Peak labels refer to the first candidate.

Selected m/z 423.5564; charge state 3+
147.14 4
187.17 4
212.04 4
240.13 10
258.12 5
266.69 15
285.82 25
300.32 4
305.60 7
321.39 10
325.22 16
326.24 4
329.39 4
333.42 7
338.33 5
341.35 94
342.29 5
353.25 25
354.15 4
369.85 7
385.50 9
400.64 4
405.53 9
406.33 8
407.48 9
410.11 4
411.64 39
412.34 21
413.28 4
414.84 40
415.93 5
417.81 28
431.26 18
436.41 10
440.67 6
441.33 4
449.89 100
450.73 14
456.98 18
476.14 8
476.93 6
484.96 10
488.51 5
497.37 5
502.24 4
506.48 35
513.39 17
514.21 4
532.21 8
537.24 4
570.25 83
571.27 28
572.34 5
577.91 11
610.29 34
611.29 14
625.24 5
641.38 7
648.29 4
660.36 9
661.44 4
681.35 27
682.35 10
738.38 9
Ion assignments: 147.14 y1 +K, 570.25 y4 +FFE, 285.82 y4^2, 641.38 y5 +A, 321.39 y5^2, 449.89 y7^2 +KE, 506.48 y8^2 +I, 240.13 b2-H2O, 353.25 b3-H2O, 610.29 b5-H2O, 681.35 b6-H2O, 341.35 b6-H2O^2, 414.84 b7-H2O^2, 417.81 parent-H2O^3, 571.27 y4 isotope, 611.29 b5-H2O isotope, 682.35 b6-H2O isotope
Putative IDs:
1. EQIKEAFFEK - 99%
Formula: C59H89N13O18 | Precursor mass error: +2.0 ppm | Explained intensity: 60% | Backbone bonds with an ion: 5 of 9 | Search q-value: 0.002 | Precursor neutral mass: 1267.647 Da | Residues the ladder does not order: E1-Q2, K4-E5, F7-E9

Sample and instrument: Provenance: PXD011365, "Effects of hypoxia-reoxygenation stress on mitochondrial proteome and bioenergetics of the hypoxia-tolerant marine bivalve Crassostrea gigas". Origin (species): Magallana gigas. Conditions of this sample: material: gill mitochondria; extract: phosphoprotein-enriched mitochondrial proteins. Digestion enzyme: trypsin. Low-resolution MS/MS; allow 0.5 m/z on fragment masses.